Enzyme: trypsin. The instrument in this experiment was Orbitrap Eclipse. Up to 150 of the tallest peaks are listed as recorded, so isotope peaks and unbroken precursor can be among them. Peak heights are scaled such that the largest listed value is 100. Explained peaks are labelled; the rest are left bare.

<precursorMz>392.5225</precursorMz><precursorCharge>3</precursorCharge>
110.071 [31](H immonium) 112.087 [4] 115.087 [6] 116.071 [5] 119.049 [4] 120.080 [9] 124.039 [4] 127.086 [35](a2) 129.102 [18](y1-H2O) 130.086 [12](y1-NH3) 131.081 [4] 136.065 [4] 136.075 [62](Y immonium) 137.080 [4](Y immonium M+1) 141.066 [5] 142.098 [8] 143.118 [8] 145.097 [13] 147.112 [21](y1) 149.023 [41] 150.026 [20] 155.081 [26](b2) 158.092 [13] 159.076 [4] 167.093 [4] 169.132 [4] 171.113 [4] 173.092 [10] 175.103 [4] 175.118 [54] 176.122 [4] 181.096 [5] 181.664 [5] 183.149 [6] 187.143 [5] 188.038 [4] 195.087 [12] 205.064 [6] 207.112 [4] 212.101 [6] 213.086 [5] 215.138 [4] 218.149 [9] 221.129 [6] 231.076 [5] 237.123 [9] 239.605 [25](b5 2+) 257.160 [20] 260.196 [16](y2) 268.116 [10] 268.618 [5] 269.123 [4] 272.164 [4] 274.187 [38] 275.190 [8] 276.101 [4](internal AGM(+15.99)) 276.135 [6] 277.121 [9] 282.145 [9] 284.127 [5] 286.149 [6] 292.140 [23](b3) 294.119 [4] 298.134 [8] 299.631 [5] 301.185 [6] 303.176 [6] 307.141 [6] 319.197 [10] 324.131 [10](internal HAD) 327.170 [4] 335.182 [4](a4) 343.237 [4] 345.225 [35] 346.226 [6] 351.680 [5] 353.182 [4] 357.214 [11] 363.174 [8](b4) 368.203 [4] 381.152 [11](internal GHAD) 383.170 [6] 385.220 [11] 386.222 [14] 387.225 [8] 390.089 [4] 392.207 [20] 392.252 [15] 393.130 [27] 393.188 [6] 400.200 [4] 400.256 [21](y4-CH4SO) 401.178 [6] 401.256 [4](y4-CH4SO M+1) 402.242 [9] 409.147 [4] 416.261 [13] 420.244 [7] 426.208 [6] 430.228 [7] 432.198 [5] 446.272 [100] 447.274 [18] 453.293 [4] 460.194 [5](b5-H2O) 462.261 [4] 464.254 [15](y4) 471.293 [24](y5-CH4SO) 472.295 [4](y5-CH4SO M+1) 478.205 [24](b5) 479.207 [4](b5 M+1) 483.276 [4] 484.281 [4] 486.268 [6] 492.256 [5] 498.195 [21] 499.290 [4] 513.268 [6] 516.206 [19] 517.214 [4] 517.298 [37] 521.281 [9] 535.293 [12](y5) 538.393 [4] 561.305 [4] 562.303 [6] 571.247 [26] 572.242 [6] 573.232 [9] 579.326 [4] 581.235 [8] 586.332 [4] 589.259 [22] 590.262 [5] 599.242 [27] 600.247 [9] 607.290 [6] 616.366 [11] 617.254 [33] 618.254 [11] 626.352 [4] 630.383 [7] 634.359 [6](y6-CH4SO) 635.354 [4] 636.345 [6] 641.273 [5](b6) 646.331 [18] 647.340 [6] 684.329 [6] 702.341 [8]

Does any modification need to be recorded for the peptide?
Yes, it bears oxidation on M9.

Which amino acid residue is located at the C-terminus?
K, lysine.

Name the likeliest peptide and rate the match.
PGHADYAGM(+15.99)LK - 0.99

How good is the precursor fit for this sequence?
The calculated m/z is 392.5220, so the error is +1.3 ppm.

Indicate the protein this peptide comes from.
Chorismate synthase (aroC, P9WPY1), residues 113 to 123.